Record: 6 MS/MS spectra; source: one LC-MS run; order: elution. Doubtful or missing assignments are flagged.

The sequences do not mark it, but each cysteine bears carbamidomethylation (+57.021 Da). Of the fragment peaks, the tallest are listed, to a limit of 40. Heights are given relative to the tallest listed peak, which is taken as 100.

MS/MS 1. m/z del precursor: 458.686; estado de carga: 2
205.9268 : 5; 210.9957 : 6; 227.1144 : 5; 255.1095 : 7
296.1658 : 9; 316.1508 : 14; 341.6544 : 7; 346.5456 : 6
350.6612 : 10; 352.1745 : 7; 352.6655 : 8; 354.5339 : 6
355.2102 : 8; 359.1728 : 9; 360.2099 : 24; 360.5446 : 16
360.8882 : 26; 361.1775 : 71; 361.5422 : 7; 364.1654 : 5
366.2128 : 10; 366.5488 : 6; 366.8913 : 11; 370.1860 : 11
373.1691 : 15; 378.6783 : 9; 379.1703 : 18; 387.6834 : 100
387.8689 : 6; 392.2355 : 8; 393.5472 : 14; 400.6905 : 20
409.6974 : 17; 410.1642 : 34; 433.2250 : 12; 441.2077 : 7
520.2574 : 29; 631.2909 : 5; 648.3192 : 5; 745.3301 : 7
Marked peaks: [(296.1658, "y2"), (433.2250, "y3"), (520.2574, "y4"), (648.3192, "y5"), (631.2909, "y5-NH3"), (316.1508, "y5-NH3^2+"), (359.1728, "y6-H3PO4^2+"), (409.6974, "p-H3PO4^2+")]
Leading candidate: TS[Phospho]QSHDR[Label:13C(6)] 90%; or T[Phospho]SQSHDR[Label:13C(6)] 10%
Intensity explained: 17%
Protein match: Zinc finger CCCH domain-containing protein 13 (ZC3H13, Q5T200)

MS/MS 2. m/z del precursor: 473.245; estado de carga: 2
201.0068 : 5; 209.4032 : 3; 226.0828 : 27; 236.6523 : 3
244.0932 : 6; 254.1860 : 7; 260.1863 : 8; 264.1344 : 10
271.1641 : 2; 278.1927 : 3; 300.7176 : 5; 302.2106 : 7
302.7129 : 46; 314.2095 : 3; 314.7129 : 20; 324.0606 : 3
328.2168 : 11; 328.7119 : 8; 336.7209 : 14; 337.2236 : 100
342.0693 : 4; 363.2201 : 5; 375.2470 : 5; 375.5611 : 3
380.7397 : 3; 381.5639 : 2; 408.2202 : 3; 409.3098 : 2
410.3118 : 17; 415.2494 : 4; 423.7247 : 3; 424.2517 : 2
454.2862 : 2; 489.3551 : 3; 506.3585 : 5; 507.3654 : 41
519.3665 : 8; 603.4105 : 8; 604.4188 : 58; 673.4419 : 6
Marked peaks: [(410.3118, "y3"), (507.3654, "y4"), (254.1860, "y4^2+"), (604.4188, "y5"), (302.7129, "y5^2+"), (342.0693, "b3"), (489.3551, "y4-H2O"), (673.4419, "y6-H3PO4"), (337.2236, "y6-H3PO4^2+"), (380.7397, "y7-H3PO4^2+"), (244.0932, "b3-H3PO4"), (324.0606, "b3-H2O"), (424.2517, "p-H3PO4^2+"), (454.2862, "internal PPPR[Label:13C(6)]")]
Leading candidate: SSS[Phospho]PPPR[Label:13C(6)]K[Label:2H(4)] 40%; or other 60%

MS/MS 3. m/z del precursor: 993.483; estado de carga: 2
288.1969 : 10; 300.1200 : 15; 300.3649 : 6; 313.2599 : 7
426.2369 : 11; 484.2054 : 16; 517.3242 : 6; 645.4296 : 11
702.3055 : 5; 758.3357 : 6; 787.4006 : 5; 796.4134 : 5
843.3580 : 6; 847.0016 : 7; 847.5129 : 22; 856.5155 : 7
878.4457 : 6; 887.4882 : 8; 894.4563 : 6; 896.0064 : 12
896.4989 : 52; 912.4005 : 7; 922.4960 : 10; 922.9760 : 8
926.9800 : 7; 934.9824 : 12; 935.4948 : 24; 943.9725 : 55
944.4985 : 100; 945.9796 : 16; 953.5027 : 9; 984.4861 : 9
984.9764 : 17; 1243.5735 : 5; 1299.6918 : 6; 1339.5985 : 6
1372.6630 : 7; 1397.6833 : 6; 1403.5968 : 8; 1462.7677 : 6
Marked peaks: [(288.1969, "y2"), (645.4296, "y5"), (1397.6833, "y11"), (426.2369, "b4"), (1299.6918, "y11-H3PO4"), (1462.7677, "y12-H3PO4"), (1243.5735, "b11-H3PO4"), (944.4985, "p-H3PO4^2+"), (984.4861, "p-H2O^2+"), (984.9764, "p-NH3^2+")]
Leading candidate: TPVQYSQQQNS[Phospho]PQK[Label:2H(4)]HK[Label:2H(4)] 60%; or other 40%

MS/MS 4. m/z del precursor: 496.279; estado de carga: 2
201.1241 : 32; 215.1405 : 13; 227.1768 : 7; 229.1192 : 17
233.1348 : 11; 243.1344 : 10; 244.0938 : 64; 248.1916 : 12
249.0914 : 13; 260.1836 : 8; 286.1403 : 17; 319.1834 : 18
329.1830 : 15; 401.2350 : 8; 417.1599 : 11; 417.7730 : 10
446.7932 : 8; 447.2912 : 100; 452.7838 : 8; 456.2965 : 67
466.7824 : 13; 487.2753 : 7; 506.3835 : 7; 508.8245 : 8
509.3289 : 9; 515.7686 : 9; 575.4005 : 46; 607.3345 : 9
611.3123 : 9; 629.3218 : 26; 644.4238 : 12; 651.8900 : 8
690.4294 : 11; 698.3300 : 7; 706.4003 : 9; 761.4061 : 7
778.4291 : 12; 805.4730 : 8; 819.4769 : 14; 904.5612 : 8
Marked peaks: [(575.4005, "y5"), (417.1599, "b3"), (698.3300, "b6"), (644.4238, "y6-H3PO4"), (233.1348, "b2-NH3"), (319.1834, "b3-H3PO4"), (249.0914, "b4-NH3^2+"), (447.2912, "p-H3PO4^2+"), (487.2753, "p-H2O^2+")]
Leading candidate: SR[Label:13C(6)]S[Phospho]PLAIR[Label:13C(6)] 60%; or other 40%

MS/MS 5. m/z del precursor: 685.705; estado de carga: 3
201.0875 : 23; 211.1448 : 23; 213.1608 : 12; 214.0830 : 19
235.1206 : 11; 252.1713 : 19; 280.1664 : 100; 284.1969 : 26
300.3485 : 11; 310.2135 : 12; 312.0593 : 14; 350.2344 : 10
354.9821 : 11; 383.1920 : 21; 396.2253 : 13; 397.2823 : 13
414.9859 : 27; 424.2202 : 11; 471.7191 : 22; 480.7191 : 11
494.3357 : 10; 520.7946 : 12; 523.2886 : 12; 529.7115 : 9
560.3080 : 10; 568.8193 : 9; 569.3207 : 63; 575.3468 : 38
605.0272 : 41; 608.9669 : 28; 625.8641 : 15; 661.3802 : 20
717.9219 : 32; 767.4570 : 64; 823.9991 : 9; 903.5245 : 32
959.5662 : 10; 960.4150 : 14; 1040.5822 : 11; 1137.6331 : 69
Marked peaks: [(350.2344, "y3"), (575.3468, "y5"), (903.5245, "y8"), (1040.5822, "y9"), (520.7946, "y9^2+"), (1137.6331, "y10"), (569.3207, "y10^2+"), (625.8641, "y11^2+"), (661.3802, "y12^2+"), (717.9219, "y13^2+"), (767.4570, "y14^2+"), (823.9991, "y15^2+"), (312.0593, "b3"), (214.0830, "b3-H3PO4"), (424.2202, "b5-H3PO4"), (523.2886, "b6-H3PO4"), (211.1448, "internal PI"), (213.1608, "internal IV"), (235.1206, "internal PH"), (284.1969, "internal VLA"), (310.2135, "internal PIV"), (397.2823, "internal IVLA"), (494.3357, "internal PIVLA")]
Leading candidate: SGS[Phospho]PIVLALPHSQLPQAQK[Label:2H(4)] 75%; or S[Phospho]GSPIVLALPHSQLPQAQK[Label:2H(4)] 20%
Protein match: Protein lin-54 homolog (LIN54, Q6MZP7)

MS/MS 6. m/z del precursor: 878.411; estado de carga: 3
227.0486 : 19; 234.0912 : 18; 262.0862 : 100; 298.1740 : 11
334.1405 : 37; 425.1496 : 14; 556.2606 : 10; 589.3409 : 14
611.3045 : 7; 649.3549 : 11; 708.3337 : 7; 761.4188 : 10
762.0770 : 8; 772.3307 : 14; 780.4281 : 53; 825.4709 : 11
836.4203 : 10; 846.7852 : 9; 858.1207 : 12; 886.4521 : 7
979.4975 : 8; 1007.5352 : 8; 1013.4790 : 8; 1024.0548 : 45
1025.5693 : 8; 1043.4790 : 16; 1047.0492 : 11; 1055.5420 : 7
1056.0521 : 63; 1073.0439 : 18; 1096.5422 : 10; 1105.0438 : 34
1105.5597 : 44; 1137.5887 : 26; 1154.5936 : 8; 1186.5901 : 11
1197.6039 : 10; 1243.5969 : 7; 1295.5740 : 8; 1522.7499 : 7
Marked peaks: [(298.1740, "y2"), (556.2606, "y4"), (772.3307, "y6"), (1043.4790, "y9"), (1243.5969, "y11"), (1105.0438, "y19^2+"), (1186.5901, "y20^2+"), (262.0862, "b2"), (425.1496, "b3"), (1013.4790, "b8"), (708.3337, "y6-CH4SO"), (1522.7499, "y14-H3PO4"), (886.4521, "y16-H3PO4^2+"), (1007.5352, "y18-H3PO4^2+"), (1056.0521, "y19-H3PO4^2+"), (1073.0439, "y19-CH4SO^2+"), (1096.5422, "y19-NH3^2+"), (1137.5887, "y20-H3PO4^2+"), (234.0912, "a2"), (589.3409, "internal PLESR[Label:13C(6)]")]
Leading candidate: TCYPLESR[Label:13C(6)]PS[Phospho]LSLGTITDEEM[Oxidation]K[Label:2H(4)] 60%; or TCYPLESR[Label:13C(6)]PSLS[Phospho]LGTITDEEM[Oxidation]K[Label:2H(4)] 20%; or TCYPLES[Phospho]R[Label:13C(6)]PSLSLGTITDEEM[Oxidation]K[Label:2H(4)] 5%
Protein match: Nuclear mitotic apparatus protein 1 (NUMA1, Q14980)

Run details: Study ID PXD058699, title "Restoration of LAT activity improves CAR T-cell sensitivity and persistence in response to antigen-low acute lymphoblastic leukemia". The sample was sourced from Homo sapiens. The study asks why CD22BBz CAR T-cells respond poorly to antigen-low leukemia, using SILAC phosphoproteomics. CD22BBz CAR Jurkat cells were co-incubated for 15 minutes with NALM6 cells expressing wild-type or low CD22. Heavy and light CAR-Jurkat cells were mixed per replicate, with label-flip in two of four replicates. Experimental condition: strain: Jurkat (CD22BBz CAR clone) co-incubated with NALM6; material: cells; time: 15 min co-incubation; extract: phosphopeptides (TiO2 and Fe-NTA enrichment); fraction: high pH fraction 11. Cleaved with trypsin. The measurements used Q Exactive HF-X as the mass spectrometer and HCD for fragmentation.